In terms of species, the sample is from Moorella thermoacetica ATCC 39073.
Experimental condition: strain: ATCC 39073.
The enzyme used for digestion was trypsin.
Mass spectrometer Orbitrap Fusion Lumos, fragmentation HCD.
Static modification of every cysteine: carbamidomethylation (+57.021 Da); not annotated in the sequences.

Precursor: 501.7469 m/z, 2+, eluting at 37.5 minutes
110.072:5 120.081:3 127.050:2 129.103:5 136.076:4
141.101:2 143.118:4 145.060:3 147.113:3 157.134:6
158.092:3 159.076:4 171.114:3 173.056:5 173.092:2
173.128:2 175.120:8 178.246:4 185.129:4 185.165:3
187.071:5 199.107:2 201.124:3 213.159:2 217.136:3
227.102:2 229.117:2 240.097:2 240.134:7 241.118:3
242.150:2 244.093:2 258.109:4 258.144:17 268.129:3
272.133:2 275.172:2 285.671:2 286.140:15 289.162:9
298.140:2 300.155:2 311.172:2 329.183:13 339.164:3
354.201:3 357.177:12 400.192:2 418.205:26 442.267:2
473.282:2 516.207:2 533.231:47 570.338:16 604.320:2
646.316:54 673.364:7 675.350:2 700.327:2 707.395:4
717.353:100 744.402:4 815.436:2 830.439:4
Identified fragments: 175.120 y1; 289.162 y3; 418.205 y4; 533.231 y5; 646.316 y6; 717.353 y7; 830.439 y8; 173.056 b2; 286.140 b3; 357.177 b4; 158.092 y1-17; 272.133 y3-17; 400.192 y4-18; 516.207 y5-17; 700.327 y7-17; 268.129 b3-18; 339.164 b4-18; 145.060 a2; 258.144 a3; 329.183 a4; 143.118 int(GI-28); 157.134 int(IA-28); 159.076 int(EG-28); 171.114 int(GI); 185.129 int(IA); 187.071 int(EG); 201.124 int(ID-28); 229.117 int(ID); 242.150 int(GIA); 244.093 int(EGG); 300.155 int(AID)
Match: N(+0.98)GIAIDEGGR
Posterior probability: 98%
Next best: none
Mods: deamidation on N1; Elemental formula: C40H67N13O17; Share of listed intensity explained: 77%; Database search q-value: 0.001; Residues the ladder does not order: N1-G2